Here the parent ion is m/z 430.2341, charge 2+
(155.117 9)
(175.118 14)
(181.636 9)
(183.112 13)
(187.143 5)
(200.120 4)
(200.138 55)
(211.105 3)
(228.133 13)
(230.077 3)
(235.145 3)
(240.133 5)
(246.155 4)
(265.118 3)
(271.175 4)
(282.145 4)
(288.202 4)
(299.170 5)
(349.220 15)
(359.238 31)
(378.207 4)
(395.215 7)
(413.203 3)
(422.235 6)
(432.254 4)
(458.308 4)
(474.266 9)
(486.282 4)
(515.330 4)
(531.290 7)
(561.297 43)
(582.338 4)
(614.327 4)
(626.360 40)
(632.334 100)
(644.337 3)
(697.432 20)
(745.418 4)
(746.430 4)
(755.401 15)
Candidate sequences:
#1 NLASDALR 0.99
Modified residues: none
Error: -2.7 ppm
Backbone bonds with an ion: 7 of 7
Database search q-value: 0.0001
From protein: Calcium-transporting ATPase 2 (PMC1, P38929)
Position in protein: 680-687
Neutral mass: 858.454 Da
Assigned peaks: 175.118 -> y_1, 200.138 -> a_2, 211.105 -> b_2-NH3, 228.133 -> b_2, 271.175 -> a_3, 282.145 -> b_3-NH3, 288.202 -> y_2, 299.170 -> b_3, 359.238 -> y_3, 474.266 -> y_4, 561.297 -> y_5, 614.327 -> y_6-H2O, 632.334 -> y_6, 745.418 -> y_7

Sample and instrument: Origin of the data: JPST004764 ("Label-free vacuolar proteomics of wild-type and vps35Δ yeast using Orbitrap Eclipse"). Sample species: Saccharomyces cerevisiae. The sample: strain: BY4741; material: isolated vacuoles; genotype: vps35 deletion; time: stationary phase. Digest: trypsin. Acquisition details: instrument Orbitrap Eclipse, fragmentation HCD.